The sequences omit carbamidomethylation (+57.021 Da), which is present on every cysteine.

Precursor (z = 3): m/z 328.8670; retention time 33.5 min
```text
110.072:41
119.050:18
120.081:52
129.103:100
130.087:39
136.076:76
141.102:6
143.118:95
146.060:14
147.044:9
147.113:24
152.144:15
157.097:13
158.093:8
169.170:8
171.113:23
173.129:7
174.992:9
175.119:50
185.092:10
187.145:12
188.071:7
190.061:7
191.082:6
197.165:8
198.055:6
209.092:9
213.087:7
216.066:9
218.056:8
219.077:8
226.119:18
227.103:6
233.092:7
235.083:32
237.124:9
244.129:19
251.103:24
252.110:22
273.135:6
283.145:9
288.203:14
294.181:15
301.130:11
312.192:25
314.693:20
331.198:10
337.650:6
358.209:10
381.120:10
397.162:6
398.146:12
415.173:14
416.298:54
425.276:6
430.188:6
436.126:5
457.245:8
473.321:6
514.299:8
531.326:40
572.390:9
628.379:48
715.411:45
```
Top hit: VGISPDKLR [confident, 99%]
PTMs: none; Calculated mass: 983.5764 Da; Matched intensity: 33%; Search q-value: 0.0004; Source protein: Glycine--tRNA ligase (Gars1, Q9CZD3); Taxon: Mus musculus; Precursor neutral mass: 983.579 Da
Assigned peaks:
- 129.103: a2
- 157.097: b2
- 158.093: y1-NH3
- 175.119: y1
- 288.203: y2
- 314.693: y5++
- 358.209: y6++
- 416.298: y3
- 514.299: y4-NH3
- 531.326: y4
- 628.379: y5
- 715.411: y6

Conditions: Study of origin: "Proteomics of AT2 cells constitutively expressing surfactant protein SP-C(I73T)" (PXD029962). The sample was prepared from Mus musculus. Conditions of this sample: strain: C57BL/6J; material: isolated lung alveolar type 2 cells; genotype: wild type (WT/CreERT). The protease here was trypsin. Note that the data were acquired on Q Exactive HF with HCD fragmentation.